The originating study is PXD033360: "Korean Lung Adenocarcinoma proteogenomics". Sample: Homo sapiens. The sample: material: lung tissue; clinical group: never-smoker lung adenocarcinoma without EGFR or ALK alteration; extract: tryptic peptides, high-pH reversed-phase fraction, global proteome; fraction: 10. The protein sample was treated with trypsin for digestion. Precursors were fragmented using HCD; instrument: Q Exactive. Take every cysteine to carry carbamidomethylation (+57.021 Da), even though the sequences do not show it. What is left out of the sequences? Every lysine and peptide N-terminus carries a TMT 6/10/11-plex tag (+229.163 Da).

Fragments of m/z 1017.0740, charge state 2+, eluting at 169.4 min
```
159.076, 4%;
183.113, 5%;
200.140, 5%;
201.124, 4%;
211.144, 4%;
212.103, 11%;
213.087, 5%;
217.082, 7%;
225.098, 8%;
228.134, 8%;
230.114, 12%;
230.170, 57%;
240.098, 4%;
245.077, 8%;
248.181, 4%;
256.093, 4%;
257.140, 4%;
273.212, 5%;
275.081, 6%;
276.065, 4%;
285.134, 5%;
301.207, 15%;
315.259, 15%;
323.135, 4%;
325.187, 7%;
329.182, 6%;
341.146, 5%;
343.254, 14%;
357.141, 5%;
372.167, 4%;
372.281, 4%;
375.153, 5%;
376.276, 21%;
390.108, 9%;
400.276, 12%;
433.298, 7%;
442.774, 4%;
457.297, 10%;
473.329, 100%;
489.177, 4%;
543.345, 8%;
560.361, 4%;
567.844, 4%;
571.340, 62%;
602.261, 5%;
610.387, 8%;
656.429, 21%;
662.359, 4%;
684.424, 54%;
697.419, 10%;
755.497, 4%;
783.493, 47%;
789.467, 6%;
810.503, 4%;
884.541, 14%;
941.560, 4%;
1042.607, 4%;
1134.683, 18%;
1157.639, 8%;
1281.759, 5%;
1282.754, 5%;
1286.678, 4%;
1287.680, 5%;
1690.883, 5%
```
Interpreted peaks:
376.276,y(1)
433.298,y(2)
789.467,y(5)
1690.883,y(13)
343.254,b(1)
315.259,a(1)
230.170,cleaved tag
Candidate: IPLFNTDVDNLEGK [55%] / something unlisted [45%]
Observed mass: 2032.133 Da